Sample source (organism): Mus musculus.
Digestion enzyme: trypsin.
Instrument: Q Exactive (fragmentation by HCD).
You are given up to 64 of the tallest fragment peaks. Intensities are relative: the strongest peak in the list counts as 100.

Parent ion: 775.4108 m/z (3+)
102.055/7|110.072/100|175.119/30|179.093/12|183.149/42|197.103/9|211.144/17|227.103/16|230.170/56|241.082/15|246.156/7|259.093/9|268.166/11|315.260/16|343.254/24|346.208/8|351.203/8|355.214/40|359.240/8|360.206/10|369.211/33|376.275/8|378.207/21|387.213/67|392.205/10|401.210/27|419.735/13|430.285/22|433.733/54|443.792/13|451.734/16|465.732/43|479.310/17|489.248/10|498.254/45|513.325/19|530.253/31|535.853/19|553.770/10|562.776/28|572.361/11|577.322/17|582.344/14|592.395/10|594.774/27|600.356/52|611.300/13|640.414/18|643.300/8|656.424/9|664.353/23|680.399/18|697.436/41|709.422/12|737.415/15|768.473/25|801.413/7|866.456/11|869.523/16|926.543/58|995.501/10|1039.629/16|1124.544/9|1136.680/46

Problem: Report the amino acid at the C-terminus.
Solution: R = arginine.

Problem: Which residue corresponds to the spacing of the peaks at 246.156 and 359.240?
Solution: The residue matching the gap of 113.084 is leucine or isoleucine (L/I), residue mass 113.084.

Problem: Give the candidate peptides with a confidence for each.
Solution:
  (tmt)-ISM(ox)SHEEEPLGTAGPLALAR (confidence 0.99)

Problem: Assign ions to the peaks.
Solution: imm(H) (110.072); y10 (926.543); whole tag (230.170); b4-CH4SO (600.356); y12 (1136.680); b6++ (465.732); internal PL-CO (183.149); y7 (697.436); internal PLGT (369.211); b7++ (530.253); y1 (175.119); b5++ (401.210); b8++ (594.774); y8 (768.473); b1 (343.254); b4 (664.353); b2 (430.285); b3-CH4SO (513.325); y6 (640.414); internal PL (211.144); b3 (577.322); a1 (315.260); internal EP (227.103); y9 (869.523); y11 (1039.629); b5-CH4SO (737.415); internal EE-H2O (241.082); b6-CH4SO (866.456); internal PLG (268.166); b7-CH4SO (995.501); b5-H2O++ (392.205); internal EE (259.093); b8-CH4SO (1124.544); b9++ (643.300); y3 (359.240); imm(E) (102.055); b5 (801.413); y2 (246.156)

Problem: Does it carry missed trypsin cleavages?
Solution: Count: 0.

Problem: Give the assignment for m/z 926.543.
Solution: That peak, m/z 926.543, is y10: the last 10 residues (GTAGPLALAR), charge 1+.